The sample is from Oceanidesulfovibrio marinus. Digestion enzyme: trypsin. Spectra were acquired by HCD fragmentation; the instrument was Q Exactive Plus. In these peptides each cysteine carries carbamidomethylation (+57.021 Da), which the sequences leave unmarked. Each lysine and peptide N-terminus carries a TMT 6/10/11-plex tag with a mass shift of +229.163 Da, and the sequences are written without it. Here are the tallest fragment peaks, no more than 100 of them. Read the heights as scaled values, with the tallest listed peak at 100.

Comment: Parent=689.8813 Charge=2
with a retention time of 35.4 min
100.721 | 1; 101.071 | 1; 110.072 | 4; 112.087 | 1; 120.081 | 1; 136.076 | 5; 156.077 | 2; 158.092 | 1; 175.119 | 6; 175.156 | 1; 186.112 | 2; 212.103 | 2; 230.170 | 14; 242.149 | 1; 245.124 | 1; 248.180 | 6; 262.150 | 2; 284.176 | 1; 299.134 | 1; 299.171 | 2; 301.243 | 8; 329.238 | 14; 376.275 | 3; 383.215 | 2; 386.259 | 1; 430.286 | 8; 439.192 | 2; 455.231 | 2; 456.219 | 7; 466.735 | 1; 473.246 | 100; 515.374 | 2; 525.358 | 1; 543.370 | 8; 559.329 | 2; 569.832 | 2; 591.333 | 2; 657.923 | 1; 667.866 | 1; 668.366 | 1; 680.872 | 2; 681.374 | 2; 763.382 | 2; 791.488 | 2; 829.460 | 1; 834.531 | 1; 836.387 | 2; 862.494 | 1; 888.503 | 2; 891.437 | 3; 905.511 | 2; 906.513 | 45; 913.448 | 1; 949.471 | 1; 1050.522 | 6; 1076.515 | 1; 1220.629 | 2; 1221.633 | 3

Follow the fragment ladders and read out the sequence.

With m/z 689.8813 and charge 2+, the precursor has a neutral mass of 1377.748 Da.

Starting from water plus a proton (19.018), the y series reads from the C-terminus:
y1 175.119: +156.101 = R
y2 262.150: +87.031 = S
y4 473.246: +211.096 = perhaps N + P (order unknown)
y(n) 836.387: +363.141 = a stretch of undetermined residues
y(n) 949.471: +113.084 = L/I
y(n) 1050.522: +101.051 = T
What remains between the final y ion and the whole peptide (MH+)? 328.23 = V with the terminal +229.16

b-ion ladder, read starting at the N-terminus, from a single proton (1.007):
b1 329.238: +328.231 = V with the terminal +229.16
b2 430.286: +101.048 = T
b3 543.370: +113.084 = L/I
b5 791.488: +248.118 = perhaps F + T (order unknown)
b6 906.513: +115.025 = D

Partial sequence: VTL[248.118 Da]D[211.096 Da]SR. I and L are not distinguished.

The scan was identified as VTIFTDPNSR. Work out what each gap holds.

FT weighs 248.116, for the gap of 248.118.
PN weighs 211.096, for the gap of 211.096.
Calculated mass 1377.746 Da; observed 1377.748 Da.

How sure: secure
Annotated peaks: y1 = 175.12 | y2 = 262.15 | y4 = 473.25 | y7 = 836.39 | y8 = 949.47 | y9 = 1050.52 | b1 = 329.24 | b2 = 430.29 | b3 = 543.37 | b5 = 791.49 | b6 = 906.51 | y1-NH3 = 158.09 | y2-NH3 = 245.12 | y4-H2O = 455.23 | y4-NH3 = 456.22 | b3-H2O = 525.36 | b6-H2O = 888.50 | a1 = 301.24 | a3 = 515.37 | precursor-H2O++ = 680.87 | int. PN = 212.10 | int. PNS = 299.13 | immonium R-NH3 = 112.09 | immonium F = 120.08 | whole tag = 230.17 | precursor-H2O++ iso1 = 681.37
Likely interfering peptide: DFVGDQVYSNLTDHAR, 3+, precursor 689.34. Ions: y3 = 383.22 | b3 = 591.33 | b5 = 763.38 | b6 = 891.44 | y8 = 913.45 | y9 = 1076.52